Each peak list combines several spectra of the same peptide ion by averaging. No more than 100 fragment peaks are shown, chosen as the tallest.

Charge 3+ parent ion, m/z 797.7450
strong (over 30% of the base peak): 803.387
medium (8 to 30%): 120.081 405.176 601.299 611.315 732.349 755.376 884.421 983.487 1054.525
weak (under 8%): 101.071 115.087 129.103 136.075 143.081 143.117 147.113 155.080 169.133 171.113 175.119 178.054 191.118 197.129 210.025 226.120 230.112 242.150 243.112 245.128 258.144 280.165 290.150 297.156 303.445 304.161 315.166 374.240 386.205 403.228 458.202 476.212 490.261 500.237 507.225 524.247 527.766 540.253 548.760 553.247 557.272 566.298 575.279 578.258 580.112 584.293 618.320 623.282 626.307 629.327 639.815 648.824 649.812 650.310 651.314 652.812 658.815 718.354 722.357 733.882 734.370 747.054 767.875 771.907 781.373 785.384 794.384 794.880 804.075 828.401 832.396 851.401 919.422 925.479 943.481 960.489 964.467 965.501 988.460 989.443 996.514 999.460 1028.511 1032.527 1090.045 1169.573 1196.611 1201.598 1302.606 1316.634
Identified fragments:
- y1 +R, 175.12
- y2 +E, 304.16
- y3 +V, 403.23
- y4 +S, 490.26
- y5 +Q, 618.32
- y6 +H, 755.38
- y7 +E, 884.42
- y8 +V, 983.49
- y9 +A, 1054.53
- y9^2, 527.77
- y10 +F, 1201.60
- y10^2, 601.30
- y11 +D, 1316.63
- y11^2, 658.82
- y12^2 +F, 732.35
- y13^2 +A, 767.88
- y14^2 +A, 803.39
- b2 +VA, 171.11
- y3-NH3, 386.21
- y11-H2O^2, 649.81
- y14-H2O^2, 794.38
- y14-NH3^2, 794.88
- a2, 143.12
- AA-CO internal, 115.09
- AA internal, 143.08
- AAF internal, 290.15
- QSV-H2O internal, 297.16
- QSV internal, 315.17
- AAFD internal, 405.18
- imm Q, 101.07
- imm F, 120.08
- imm Y, 136.08
- y11-H2O^2 isotope, 650.31
Best candidate: VARPYAKAAFDFAVEHQSVER (prob. 0.99)
PTMs: none; Formula: C108H163N31O31; Theoretical neutral mass: 2390.2131 Da; Bonds covered: 15 of 20; Protein match: ATP synthase subunit delta (atpH, P0ABA4); Residues: 7-27; Organism: Escherichia coli; Order not shown by the fragments: V1-A2, R3-K7

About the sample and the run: The material is from Escherichia coli. For these spectra the fragmentation method was HCD.